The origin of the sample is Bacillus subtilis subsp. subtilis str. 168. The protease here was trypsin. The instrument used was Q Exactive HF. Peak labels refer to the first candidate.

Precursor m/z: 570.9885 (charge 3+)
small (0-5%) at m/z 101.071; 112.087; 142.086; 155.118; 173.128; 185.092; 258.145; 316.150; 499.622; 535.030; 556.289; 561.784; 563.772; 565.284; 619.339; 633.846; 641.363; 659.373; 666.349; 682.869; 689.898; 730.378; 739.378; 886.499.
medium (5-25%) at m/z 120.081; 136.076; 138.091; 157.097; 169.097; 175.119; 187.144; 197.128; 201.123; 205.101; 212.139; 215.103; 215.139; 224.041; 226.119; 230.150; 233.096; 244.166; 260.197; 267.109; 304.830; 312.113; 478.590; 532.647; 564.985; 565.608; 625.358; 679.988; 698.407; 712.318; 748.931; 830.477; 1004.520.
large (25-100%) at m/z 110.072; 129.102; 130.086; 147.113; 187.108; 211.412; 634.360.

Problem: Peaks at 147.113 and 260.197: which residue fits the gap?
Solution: The residue matching the gap of 113.084 is leucine or isoleucine (L/I), residue mass 113.084.

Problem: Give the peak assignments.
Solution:
ion	m/z
y1 +K	147.113
y2 +I	260.197
y8	886.499
y11^2 +PQR	634.360
y12^2 +K	698.407
y13^2 +T	748.931
y13^3	499.622
y14^3 +V	532.647
b2 +DV	215.103
b3 +T	316.150
b12^2	682.869
y1-H2O	129.102
y1-NH3	130.086
y11-H2O^2	625.358
y12-NH3^2	689.898
a2	187.108
parent-H2O^3	564.985
Imm-Q	101.071
Imm-R-NH3	112.087

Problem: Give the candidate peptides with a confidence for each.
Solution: DVTKPQRPSLNQSIK (99%)